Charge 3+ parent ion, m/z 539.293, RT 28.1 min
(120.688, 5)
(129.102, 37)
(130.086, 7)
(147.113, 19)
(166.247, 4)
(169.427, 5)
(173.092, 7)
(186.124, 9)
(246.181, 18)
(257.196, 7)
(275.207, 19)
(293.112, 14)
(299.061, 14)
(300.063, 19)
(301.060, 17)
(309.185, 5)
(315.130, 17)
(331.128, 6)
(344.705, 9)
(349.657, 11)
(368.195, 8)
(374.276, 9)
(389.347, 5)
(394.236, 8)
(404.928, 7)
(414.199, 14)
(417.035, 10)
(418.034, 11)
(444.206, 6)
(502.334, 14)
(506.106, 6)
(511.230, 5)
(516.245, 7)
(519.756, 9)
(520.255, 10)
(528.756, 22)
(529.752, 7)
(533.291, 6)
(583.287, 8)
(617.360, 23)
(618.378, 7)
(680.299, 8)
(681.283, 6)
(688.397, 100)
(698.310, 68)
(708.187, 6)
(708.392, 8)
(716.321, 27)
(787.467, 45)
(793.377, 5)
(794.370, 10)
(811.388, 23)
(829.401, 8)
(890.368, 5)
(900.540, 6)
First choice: EAGKTNDLVADQVKK
Confidence: near certain, 99%
Mods: none | Chemical formula: C68H118N20O25 | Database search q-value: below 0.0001 | Protein: Triosephosphate isomerase (tpiA, A0ABM5M187) | Taxon: Bacillus atrophaeus
Peak identities:
(120.688, 5) <unknown>
(129.102, 37) <y1-H2O>
(130.086, 7) <y1-NH3>
(147.113, 19) <y1>
(166.247, 4) <unknown>
(169.427, 5) <unknown>
(173.092, 7) <a2>
(186.124, 9) <int. GK>
(246.181, 18) <unknown>
(257.196, 7) <y2-H2O>
(275.207, 19) <y2>
(293.112, 14) <unknown>
(299.061, 14) <unknown>
(300.063, 19) <unknown>
(301.060, 17) <unknown>
(309.185, 5) <y5^2+>
(315.130, 17) <int. ADQ>
(331.128, 6) <unknown>
(344.705, 9) <y6^2+>
(349.657, 11) <b7-H2O^2+>
(368.195, 8) <b4-H2O>
(374.276, 9) <y3>
(389.347, 5) <unknown>
(394.236, 8) <y7^2+>
(404.928, 7) <unknown>
(414.199, 14) <int. VADQ>
(417.035, 10) <unknown>
(418.034, 11) <unknown>
(444.206, 6) <int. TNDL>
(502.334, 14) <y4>
(506.106, 6) <unknown>
(511.230, 5) <unknown>
(516.245, 7) <unknown>
(519.756, 9) <unknown>
(520.255, 10) <unknown>
(528.756, 22) <unknown>
(529.752, 7) <unknown>
(533.291, 6) <p-H2O^3+>
(583.287, 8) <b6-H2O>
(617.360, 23) <y5>
(618.378, 7) <unknown>
(680.299, 8) <unknown>
(681.283, 6) <unknown>
(688.397, 100) <y6>
(698.310, 68) <b7-H2O>
(708.187, 6) <unknown>
(708.392, 8) <y13^2+>
(716.321, 27) <b7>
(787.467, 45) <y7>
(793.377, 5) <unknown>
(794.370, 10) <unknown>
(811.388, 23) <b8-H2O>
(829.401, 8) <b8>
(890.368, 5) <unknown>
(900.540, 6) <y8>

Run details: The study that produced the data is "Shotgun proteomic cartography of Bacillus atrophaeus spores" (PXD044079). Sample origin: Bacillus atrophaeus ATCC 9372. Experimental condition: strain: ATCC 9372; material: spores; extract: SDS-PAGE single band, trypsin digest. Cleavage enzyme: trypsin. The spectra were recorded on Q Exactive HF.